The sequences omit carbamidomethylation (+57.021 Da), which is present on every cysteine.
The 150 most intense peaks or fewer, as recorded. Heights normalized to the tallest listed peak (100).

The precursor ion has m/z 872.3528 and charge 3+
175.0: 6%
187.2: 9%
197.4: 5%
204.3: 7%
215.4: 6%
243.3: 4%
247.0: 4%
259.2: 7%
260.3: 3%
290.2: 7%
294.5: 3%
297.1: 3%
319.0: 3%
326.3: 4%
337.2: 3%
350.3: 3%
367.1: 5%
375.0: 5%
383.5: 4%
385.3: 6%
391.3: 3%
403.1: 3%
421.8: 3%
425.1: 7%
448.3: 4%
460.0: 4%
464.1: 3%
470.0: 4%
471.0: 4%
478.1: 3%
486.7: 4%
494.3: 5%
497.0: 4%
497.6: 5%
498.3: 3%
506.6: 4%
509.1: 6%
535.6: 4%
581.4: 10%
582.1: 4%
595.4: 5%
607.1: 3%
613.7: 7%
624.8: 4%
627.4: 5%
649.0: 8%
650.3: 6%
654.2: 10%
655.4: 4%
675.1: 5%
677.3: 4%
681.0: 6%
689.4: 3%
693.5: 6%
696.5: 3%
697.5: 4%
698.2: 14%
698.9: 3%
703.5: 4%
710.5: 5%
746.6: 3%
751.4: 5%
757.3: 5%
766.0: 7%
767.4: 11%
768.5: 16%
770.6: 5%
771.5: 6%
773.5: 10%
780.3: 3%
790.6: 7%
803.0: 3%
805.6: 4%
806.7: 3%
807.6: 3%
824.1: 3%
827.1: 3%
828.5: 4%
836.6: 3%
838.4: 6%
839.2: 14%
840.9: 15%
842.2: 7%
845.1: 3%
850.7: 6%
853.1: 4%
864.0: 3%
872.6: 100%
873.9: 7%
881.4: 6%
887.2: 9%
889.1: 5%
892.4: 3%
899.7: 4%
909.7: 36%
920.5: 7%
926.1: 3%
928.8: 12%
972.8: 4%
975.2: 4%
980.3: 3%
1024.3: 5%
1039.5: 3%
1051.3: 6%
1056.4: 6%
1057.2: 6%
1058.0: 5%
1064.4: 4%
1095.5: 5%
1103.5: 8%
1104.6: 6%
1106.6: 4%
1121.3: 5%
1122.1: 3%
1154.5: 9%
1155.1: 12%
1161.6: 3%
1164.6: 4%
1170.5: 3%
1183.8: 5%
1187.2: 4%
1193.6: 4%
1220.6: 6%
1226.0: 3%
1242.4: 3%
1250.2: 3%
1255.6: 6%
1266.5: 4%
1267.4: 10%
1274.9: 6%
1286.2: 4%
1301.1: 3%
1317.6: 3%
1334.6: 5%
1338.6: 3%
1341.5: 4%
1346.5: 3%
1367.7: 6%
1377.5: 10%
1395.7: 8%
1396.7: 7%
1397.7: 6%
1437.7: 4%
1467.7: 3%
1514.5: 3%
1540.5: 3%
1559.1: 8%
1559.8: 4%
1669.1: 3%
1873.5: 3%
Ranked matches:
* ELDDYREESEEYM[+15.9949]AAADEYN[+0.9840]R | 0.75
* ELDDYREESEEYM[+15.9949]AAADEYNR selected as M+1 | 0.20
Either deamidation, or the instrument picked a heavier isotope.
From protein: Occludin (OCLN, Q16625); Residues: 463-483
Labelled peaks (best match): 243.3 -> b2+ | 290.2 -> y2+ | 697.5 -> y5+ | 698.2 -> b11++ | 751.4 -> y6-NH3+ | 768.5 -> y6+ | 839.2 -> y14-H2O++ or y7+ | 889.1 -> b14++ | 892.4 -> y8-H2O+ | 1187.2 -> y19++ | 1220.6 -> y10+ | 1266.5 -> b10+ | 1395.7 -> b11+ | 1396.7 -> b11+ iso1 | 1540.5 -> b12-H2O+

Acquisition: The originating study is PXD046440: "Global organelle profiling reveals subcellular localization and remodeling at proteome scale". The study covers Homo sapiens and Human coronavirus OC43. Sample conditions: strain: HEK293; material: cells. Digestion protease: trypsin. The instrument in this experiment was Orbitrap Fusion Lumos; ions were fragmented by HCD. The fragment scans are low resolution (about ±0.5 m/z).